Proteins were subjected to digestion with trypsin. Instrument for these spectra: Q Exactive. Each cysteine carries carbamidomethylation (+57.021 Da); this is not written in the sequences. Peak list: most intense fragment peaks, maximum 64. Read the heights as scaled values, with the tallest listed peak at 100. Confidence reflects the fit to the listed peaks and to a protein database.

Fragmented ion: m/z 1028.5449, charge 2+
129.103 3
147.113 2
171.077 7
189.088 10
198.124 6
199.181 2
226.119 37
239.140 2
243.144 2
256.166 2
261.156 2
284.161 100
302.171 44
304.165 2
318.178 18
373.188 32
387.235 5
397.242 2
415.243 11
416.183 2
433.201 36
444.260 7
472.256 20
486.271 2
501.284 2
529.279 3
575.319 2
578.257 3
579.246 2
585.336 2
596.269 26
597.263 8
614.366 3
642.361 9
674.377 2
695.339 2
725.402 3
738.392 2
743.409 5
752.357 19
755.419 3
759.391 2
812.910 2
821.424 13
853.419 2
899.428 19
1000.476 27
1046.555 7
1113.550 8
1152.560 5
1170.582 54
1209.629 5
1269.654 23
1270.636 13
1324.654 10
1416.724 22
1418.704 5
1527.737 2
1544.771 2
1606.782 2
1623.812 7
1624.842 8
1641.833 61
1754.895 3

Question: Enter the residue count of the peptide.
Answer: Residues: 19.

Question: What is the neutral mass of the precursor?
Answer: Using (m/z − 1.00728) × 2, the mass is 2055.075 Da.

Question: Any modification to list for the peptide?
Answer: Yes, it bears deamidation on N16.

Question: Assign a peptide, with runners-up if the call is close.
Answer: STILPQFVGLTFGVYN[Deamidated]GNK - 0.99

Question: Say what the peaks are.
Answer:
129.103 y1-H2O+
147.113 y1+
171.077 b2-H2O+
189.088 b2+
198.124 internal-PQ-CO
226.119 internal-PQ
243.144 y2-H2O+
261.156 y2+
284.161 b3-H2O+
302.171 b3+
304.165 internal-FVG
318.178 y3+
373.188 internal-PQF
397.242 b4-H2O+
416.183 y4-NH3+
433.201 y4+
472.256 internal-PQFV
486.271 internal-LPQF
529.279 internal-PQFVG
579.246 y5-NH3+
596.269 y5+
642.361 internal-PQFVGL
695.339 y6+
752.357 y7+
812.910 y15-NH3++
821.424 y15++
899.428 y8+
1000.476 y9+
1113.550 y10+
1152.560 y11-H2O+
1170.582 y11+
1269.654 y12+
1416.724 y13+
1527.737 y14-NH3+
1544.771 y14+
1623.812 y15-H2O+
1641.833 y15+
1754.895 y16+

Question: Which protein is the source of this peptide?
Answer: Small ribosomal subunit protein uS19 (rpsS, Q57CR2), residues 38 to 56.

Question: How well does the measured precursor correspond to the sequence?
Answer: The calculated m/z equals 1028.5411; accordingly, the error equals +3.7 ppm.

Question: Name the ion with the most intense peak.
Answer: Peak m/z 284.161 -> b3-H2O+: the first 3 residues (STI), charge 1+ after loss of water.

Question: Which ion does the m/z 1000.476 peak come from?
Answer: The identity of the m/z 1000.476 peak is y9+: the last 9 residues (TFGVYNGNK), charge 1+.